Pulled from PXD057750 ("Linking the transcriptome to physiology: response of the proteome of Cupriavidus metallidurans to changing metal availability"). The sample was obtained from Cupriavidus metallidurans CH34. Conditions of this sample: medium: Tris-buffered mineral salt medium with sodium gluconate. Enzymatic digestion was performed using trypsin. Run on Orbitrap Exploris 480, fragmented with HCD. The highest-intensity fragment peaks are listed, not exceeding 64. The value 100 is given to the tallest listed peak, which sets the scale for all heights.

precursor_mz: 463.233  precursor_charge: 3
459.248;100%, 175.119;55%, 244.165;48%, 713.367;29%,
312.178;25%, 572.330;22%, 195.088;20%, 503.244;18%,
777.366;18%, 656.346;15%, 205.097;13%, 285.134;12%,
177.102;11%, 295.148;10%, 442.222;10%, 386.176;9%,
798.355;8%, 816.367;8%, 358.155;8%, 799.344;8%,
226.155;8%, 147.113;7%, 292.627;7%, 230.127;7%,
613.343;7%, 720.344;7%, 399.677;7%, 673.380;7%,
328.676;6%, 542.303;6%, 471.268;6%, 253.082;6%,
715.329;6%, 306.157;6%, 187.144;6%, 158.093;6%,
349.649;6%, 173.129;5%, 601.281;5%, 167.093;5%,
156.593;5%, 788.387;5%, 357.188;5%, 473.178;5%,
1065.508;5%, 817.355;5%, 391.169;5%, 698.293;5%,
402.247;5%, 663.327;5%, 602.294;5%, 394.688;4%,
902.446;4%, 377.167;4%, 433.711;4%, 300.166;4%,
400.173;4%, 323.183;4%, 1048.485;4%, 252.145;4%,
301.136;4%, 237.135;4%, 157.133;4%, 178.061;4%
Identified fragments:
- y1 +R, 175.119
- y2 +H, 312.178
- y2++, 156.593
- y3 +F, 459.248
- y3++, 230.127
- y4 +I, 572.330
- y5 +T, 673.380
- y7 +DN, 902.446
- y8 +Y, 1065.508
- b3 +KGH, 323.183
- b5 +YD, 601.281
- b5++, 301.136
- b6 +N, 715.329
- b6++, 358.155
- b7 +T, 816.367
- y1-NH3, 158.093
- y2-NH3, 295.148
- y3-NH3, 442.222
- y5-NH3, 656.346
- y5-NH3++, 328.676
- y8-NH3, 1048.485
- b3-NH3, 306.157
- b5-NH3++, 292.627
- b6-NH3, 698.293
- b6-NH3++, 349.649
- b7-H2O, 798.355
- b7-NH3, 799.344
- b7-H2O++, 399.677
- b7-NH3++, 400.173
- internal-GH-CO, 167.093
- internal-GH, 195.088
- internal-FH, 285.134
- internal-GHYD, 473.178
Call: KGHYDNTIFHR
Probability correct: 0.99
PTMs: none
Chemical formula: C62H90N20O17
Intensity explained: 60%
Bonds covered: 8 of 10
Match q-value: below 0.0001
From protein: Peptidyl-prolyl cis-trans isomerase (ppiB, Q1LPF8)
Position in protein: 35-45
Protein's organism: Cupriavidus metallidurans
Order not fixed by the main ion series: K1-H3